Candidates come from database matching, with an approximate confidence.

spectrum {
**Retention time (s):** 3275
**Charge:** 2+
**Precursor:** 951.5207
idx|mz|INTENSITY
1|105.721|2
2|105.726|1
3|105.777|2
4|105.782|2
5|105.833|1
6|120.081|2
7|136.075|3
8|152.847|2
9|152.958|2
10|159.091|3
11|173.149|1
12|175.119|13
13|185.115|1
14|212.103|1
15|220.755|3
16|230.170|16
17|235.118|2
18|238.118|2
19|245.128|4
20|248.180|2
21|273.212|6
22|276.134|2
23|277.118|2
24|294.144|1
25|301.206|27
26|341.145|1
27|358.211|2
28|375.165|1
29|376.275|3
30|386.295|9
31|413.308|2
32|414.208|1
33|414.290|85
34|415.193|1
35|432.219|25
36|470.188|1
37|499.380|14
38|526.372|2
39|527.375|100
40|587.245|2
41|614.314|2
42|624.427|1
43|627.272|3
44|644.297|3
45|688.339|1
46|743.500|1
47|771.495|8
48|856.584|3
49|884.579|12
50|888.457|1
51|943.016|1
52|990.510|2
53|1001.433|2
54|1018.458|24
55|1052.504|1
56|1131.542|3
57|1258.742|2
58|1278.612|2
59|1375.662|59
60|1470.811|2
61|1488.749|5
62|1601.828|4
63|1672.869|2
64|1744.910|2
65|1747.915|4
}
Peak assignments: 175.119 is y1 +R; 432.219 is y3 +QE; 644.297 is y5 +PD; 1018.458 is y9; 1131.542 is y10 +L; 1278.612 is y11 +F; 1375.662 is y12 +P; 688.339 is y12 2+; 1488.749 is y13 +I; 1601.828 is y14 +L; 301.206 is b1 +(tmt)-A; 414.290 is b2 +L; 527.375 is b3 +I; 624.427 is b4 +P; 771.495 is b5 +F; 884.579 is b6 +L; 1258.742 is b10; 1470.811 is b12 +PD; 414.208 is y3-H2O; 415.193 is y3-NH3; 627.272 is y5-NH3; 1001.433 is y9-NH3; 273.212 is a1; 386.295 is a2; 499.380 is a3; 743.500 is a5; 856.584 is a6; 212.103 is int. PGG; 245.128 is int. PF; 341.145 is int. PDQ; 358.211 is int. IPF; 375.165 is int. PGGY; 470.188 is int. PDQE; 587.245 is int. PGGYPD; 120.081 is immonium F; 136.075 is immonium Y; 230.170 is intact tag
Hits:
1) (tmt)-ALIPFLPGGYPDQER (99%)
Molecular formula: C86[13C]4H137N20[15N]O24
Intensity explained: 89%
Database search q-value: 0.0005
Taxon: Oceanidesulfovibrio marinus
Residues whose order the peaks leave open: P7-Y10, P11-D12, Q13-E14

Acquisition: The biological source of the sample is Oceanidesulfovibrio marinus. Recorded for this sample: run type: fraction series; strain: CS1; material: cells. Enzyme: trypsin. The instrument in this experiment was Q Exactive Plus; ions were fragmented by HCD.